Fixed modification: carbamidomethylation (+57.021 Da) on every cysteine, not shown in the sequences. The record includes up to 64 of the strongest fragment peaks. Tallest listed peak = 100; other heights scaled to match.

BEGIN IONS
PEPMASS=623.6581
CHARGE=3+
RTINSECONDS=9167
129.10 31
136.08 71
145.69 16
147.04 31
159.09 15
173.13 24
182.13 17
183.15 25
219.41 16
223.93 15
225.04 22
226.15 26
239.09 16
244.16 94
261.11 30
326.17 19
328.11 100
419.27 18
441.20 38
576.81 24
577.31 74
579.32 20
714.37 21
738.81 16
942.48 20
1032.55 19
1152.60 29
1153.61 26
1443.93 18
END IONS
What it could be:
  LPDDIYPIDLHWFPK [0.99]
Mods: none
Calculated mass: 1867.9509 Da
Intensity explained: 63%
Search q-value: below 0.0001
Protein match: Intraflagellar transport protein 80 homolog (Ift80, Q8K057)
Protein positions: 53-67
Organism: Mus musculus
Observed mass: 1867.952 Da
Order not shown by the fragments: L1-D3, I5-Y6, P7-I8, D9-L10, W12-F13, P14-K15
Peak assignments: 129.10 is y1-H2O; 136.08 is imm. Y; 159.09 is imm. W; 183.15 is a2; 226.15 is y2-H2O; 244.16 is y2; 326.17 is b3; 328.11 is int. PDD; 441.20 is b4; 576.81 is y9^2; 577.31 is y4; 714.37 is y5; 942.48 is y7

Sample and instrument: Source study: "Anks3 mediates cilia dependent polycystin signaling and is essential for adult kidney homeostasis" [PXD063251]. Species sampled: Mus musculus. Anti-Anks3 immunoprecipitation with Protein G magnetic beads; SDS-PAGE, 75 kDa band excised, in-gel reduction, alkylation and trypsin digestion; nanoACQUITY C18 nanoLC, Orbitrap HCD MS/MS, label-free quantitation, triplicate injections. The sample: strain: Pkd1 flox/flox; Pax8rtTA; TetOCre; material: primary kidney cell culture; extract: anti-Anks3 immunoprecipitate, 75 kDa gel band. Enzyme: trypsin. Acquisition instrument: Q Exactive Plus.